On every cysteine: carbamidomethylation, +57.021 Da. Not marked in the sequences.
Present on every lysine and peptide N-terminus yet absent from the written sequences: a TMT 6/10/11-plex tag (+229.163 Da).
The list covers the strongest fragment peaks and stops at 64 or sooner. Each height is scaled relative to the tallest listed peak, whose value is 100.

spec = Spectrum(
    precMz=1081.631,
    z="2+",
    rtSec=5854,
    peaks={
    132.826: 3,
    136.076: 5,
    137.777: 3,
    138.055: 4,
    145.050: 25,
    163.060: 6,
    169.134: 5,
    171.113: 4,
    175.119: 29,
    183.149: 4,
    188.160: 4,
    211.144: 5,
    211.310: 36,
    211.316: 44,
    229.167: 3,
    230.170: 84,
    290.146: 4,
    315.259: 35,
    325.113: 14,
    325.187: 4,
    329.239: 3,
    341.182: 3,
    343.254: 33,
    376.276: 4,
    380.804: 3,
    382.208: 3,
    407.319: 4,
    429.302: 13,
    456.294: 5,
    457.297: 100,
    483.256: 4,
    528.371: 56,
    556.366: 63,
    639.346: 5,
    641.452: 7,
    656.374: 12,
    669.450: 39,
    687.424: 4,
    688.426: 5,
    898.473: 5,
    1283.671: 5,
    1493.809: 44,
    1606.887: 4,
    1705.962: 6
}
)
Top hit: INVLPLGSGAIAGNPLGVDR (90%)
Modified residues: only the fixed ones
Calculated mass: 2161.2422 Da
Intensity explained: 76%
Bonds covered: 9 of 19
Protein match: Argininosuccinate lyase (Asl, Q91YI0)
Residues: 194-213
Ion assignments:
  171.11 internal LG
  175.12 y1
  183.15 internal LP-28
  211.14 internal LP
  230.17 whole tag
  290.15 y2
  315.26 a1
  325.19 internal NPL
  343.25 b1
  382.21 internal GNPL
  429.30 a2
  457.30 b2
  483.26 internal PLGSGA
  528.37 a3
  556.37 b3
  639.35 y6-17
  641.45 a4
  656.37 y6
  669.45 b4
  898.47 y9
  1283.67 y14
  1493.81 y16
  1606.89 y17
  1705.96 y18

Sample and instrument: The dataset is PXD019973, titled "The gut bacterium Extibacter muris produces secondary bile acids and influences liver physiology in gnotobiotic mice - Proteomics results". Species sampled: Mus musculus. Liver lysed in urea/CHAPS buffer, desalted, TMT-10-plex labelled; nano-UPLC (C18, 150 min gradient) on Q Exactive HF; search against mouse UniProt in ProteomeDiscoverer 2.2. The sample: material: liver. Digestion enzyme: trypsin. Spectrometer: Q Exactive HF.